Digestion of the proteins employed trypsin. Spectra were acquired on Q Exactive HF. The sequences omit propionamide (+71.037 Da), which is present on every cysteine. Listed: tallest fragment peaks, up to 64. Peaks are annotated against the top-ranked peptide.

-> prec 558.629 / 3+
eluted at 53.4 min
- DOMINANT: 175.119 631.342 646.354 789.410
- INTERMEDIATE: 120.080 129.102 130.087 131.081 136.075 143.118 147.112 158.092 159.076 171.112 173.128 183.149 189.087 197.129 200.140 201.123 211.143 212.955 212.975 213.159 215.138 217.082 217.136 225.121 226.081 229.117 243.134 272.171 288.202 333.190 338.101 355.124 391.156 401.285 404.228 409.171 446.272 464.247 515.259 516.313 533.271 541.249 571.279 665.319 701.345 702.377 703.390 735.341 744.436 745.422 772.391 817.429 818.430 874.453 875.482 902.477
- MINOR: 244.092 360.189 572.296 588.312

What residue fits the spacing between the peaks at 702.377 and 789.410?
The spacing of 87.033 matches serine (S), whose residue mass is 87.032.

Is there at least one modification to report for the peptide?
No, there is none to report.

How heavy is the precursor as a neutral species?
From (m/z − 1.00728) × 3 we get 1672.865 Da.

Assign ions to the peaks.
789.41: y7; 631.34: y5; 175.12: y1; 702.38: y6; 772.39: b7; 516.31: y4; 189.09: a2; 401.29: y3; 217.08: b2; 701.35: b6; 158.09: y1-NH3; 288.20: y2; 571.28: b11-NH3^2; 572.30: b5

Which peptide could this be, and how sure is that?
SEQKVEALSADDILR
Conf.: 99%
Further peaks fit a co-eluting peptide: ENEVLEAWK [z=2] - 147.11: y1; 244.09: b2; 333.19: y2; 404.23: y3; 533.27: y4; 646.35: y5; 745.42: y6